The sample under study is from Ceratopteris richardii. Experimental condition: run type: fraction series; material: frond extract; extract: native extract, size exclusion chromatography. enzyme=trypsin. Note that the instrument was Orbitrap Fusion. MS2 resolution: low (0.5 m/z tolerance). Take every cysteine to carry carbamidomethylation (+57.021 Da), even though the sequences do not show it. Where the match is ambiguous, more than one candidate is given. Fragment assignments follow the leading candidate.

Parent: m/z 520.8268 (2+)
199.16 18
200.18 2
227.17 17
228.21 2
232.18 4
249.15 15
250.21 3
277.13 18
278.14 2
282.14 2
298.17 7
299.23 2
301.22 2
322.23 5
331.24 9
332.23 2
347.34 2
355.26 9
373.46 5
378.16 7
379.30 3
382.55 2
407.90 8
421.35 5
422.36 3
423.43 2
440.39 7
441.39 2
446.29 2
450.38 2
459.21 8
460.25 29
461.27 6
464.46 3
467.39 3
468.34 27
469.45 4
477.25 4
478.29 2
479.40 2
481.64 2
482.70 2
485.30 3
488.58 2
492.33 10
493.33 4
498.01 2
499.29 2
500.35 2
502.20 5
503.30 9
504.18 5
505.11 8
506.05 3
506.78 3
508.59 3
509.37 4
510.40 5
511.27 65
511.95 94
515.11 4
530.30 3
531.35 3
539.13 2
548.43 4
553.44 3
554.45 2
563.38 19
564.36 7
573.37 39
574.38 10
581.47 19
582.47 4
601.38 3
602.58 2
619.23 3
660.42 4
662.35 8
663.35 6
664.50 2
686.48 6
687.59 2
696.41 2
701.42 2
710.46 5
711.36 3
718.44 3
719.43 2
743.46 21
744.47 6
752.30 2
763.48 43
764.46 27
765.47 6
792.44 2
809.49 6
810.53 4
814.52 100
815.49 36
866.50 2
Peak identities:
- 232.18: y2
- 331.24: y3
- 460.25: y4
- 573.37: y5
- 686.48: y6
- 743.46: y7
- 814.52: y8
- 407.90: y8++
- 227.17: b2
- 298.17: b3
- 355.26: b4
- 468.34: b5
- 581.47: b6
- 710.46: b7
- 809.49: b8
- 866.50: b9
- 563.38: b6-H2O
- 199.16: a2
- 440.39: a5
- 553.44: a6
- 511.95: precursor-H2O++
- 461.27: y4 iso1
- 469.45: b5 iso1
- 564.36: b6-H2O iso1
- 574.38: y5 iso1
- 582.47: b6 iso1
- 687.59: y6 iso1
- 711.36: b7 iso1
- 744.47: y7 iso1
- 810.53: b8 iso1
- 815.49: y8 iso1
Peptide call: LIAGLLEVGR 99%
Modified residues: none
Formula: C47H85N13O13
Monoisotopic mass: 1039.6390 Da
Matched intensity: 58%
Cleavages seen: 8 of 9
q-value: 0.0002
Protein: glutamate-1-semialdehyde 2,1-aminomutase (KP509_01G045800, A0A8T2VKA4)
Organism: Ceratopteris richardii
Neutral mass: 1039.639 Da